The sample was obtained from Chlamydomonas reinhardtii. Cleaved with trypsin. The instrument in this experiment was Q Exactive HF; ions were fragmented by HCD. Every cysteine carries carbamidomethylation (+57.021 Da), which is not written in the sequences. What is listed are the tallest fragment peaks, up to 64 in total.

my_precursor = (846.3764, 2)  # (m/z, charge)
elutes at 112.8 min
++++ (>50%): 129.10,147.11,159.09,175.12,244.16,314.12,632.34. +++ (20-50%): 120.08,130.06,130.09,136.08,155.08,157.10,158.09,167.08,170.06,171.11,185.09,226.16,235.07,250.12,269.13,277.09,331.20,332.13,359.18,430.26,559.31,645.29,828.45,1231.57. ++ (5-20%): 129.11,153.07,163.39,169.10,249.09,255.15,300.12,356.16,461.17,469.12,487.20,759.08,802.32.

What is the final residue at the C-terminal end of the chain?
Lysine, symbol K.

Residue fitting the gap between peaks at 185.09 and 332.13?
The residue matching the gap of 147.04 is methionine (M) with oxidation, residue mass 147.04.

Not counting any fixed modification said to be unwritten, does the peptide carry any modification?
Yes, it carries oxidation on M3.

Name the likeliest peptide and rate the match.
PSM[+15.9949]EPGGGSMWEVSPK
Estimated confidence: very strong, 99%
Alternative assignments: none found

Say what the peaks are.
  147.11 y1
  244.16 y2
  331.20 y3
  430.26 y4
  559.31 y5
  1231.57 y12
  185.09 b2
  332.13 b3
  461.17 b4
  129.10 y1-H2O
  130.09 y1-NH3
  226.16 y2-H2O
  167.08 b2-H2O
  314.12 b3-H2O
  157.10 a2
  155.08 internal PG
  235.07 internal SM[+15.9949]
  249.09 internal M[+15.9949]E-CO
  269.13 internal PGGG
  277.09 internal M[+15.9949]E
  356.16 internal PGGGS
  159.09 immonium W

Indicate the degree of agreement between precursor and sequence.
The calculated m/z comes out at 846.3738, for an error of +3.0 ppm.

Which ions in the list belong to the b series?
b2, b3 and b4.

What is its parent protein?
Uncharacterized protein (CHLRE_08g375050v5, A8IZF3), residues 164 to 179.